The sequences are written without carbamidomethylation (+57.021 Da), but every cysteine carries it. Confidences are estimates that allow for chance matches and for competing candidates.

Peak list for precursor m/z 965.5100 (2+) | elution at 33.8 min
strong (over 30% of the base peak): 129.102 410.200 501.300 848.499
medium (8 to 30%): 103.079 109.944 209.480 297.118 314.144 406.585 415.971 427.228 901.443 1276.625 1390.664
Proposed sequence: QGQIINPSEDPHLPKEK (good, 90%)
Theoretical neutral mass: 1928.9956 Da
Cleavages seen: 4 of 16
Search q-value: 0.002
Protein: 2-oxoisovalerate dehydrogenase subunit alpha, mitochondrial (BCKDHA, P12694)
Organism: Homo sapiens
Observed mass: 1929.005 Da
Fragment annotation:
- 501.300: y4+
- 848.499: y7+ +PHL
- 314.144: b3+ +QGQ
- 427.228: b4+ +I
- 129.102: y1-H2O+
- 297.118: b3-NH3+
- 410.200: b4-NH3+

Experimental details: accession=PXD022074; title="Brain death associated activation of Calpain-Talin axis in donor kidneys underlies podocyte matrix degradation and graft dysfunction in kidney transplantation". Organism: Homo sapiens. The proteins underwent trypsin digestion. Run on Q Exactive HF.